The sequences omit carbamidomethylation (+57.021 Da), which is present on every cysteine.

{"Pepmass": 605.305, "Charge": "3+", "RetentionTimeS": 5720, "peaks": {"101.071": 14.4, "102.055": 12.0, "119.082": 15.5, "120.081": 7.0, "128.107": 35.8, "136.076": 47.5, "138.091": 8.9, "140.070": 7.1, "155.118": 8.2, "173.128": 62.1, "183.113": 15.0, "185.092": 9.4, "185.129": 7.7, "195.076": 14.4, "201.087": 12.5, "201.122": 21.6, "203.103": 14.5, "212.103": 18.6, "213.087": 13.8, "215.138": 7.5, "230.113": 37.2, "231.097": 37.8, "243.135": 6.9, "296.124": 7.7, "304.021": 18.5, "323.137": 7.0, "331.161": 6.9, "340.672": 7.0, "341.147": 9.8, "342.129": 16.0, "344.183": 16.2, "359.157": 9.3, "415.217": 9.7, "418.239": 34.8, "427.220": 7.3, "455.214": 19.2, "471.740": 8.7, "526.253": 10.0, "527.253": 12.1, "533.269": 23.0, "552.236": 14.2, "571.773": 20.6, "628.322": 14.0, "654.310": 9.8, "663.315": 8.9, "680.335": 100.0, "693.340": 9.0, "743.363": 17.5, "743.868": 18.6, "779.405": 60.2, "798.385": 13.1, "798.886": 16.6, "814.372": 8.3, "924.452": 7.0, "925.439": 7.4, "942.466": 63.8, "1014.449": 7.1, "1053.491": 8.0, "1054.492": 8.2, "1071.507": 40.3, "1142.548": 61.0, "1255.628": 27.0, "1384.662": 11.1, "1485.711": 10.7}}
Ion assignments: Q immonium (101.071), E immonium (102.055), F immonium (120.081), Y immonium (136.076), a2 (173.128), b2-H2O (183.113), internal-LA (185.129), internal-AE (201.087), b2 (201.122), internal-TE-CO (203.103), internal-TQ-H2O (212.103), internal-TE-H2O (213.087), internal-EL-CO (215.138), internal-TQ (230.113), internal-TE (231.097), internal-EL (243.135), internal-TQT (331.161), y5 2+ (340.672), internal-QTE-H2O (341.147), internal-TEL (344.183), internal-QTE (359.157), internal-TELA (415.217), y3 (418.239), y7 2+ (471.740), y8-H2O 2+ (527.253), y4 (533.269), y9 2+ (571.773), y10 2+ (628.322), y5-NH3 (663.315), y5 (680.335), y12 2+ (743.363), y12 2+ isotope (743.868), y6 (779.405), y13-H2O 2+ (798.385), y13-NH3 2+ (798.886), y7-H2O (924.452), y7-NH3 (925.439), y7 (942.466), y8-H2O (1053.491), y8-NH3 (1054.492), y8 (1071.507), y9 (1142.548), y10 (1255.628), y11 (1384.662), y12 (1485.711)
ID: VTQTELAEYVFDRDK, confident
Elemental formula: C80H124N20O28 | Calculated monoisotopic mass: 1812.8894 Da | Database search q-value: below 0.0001 | Observed mass: 1812.893 Da | Order not shown by the fragments: V1-T2, R13-K15

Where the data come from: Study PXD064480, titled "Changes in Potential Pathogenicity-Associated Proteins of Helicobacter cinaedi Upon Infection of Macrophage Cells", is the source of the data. The sample analysed here came from Helicobacter cinaedi CCUG 18818 = ATCC BAA-847. Sample conditions: strain: ATCC BAA-847. The protein sample was treated with trypsin for digestion. The data come from Q Exactive HF.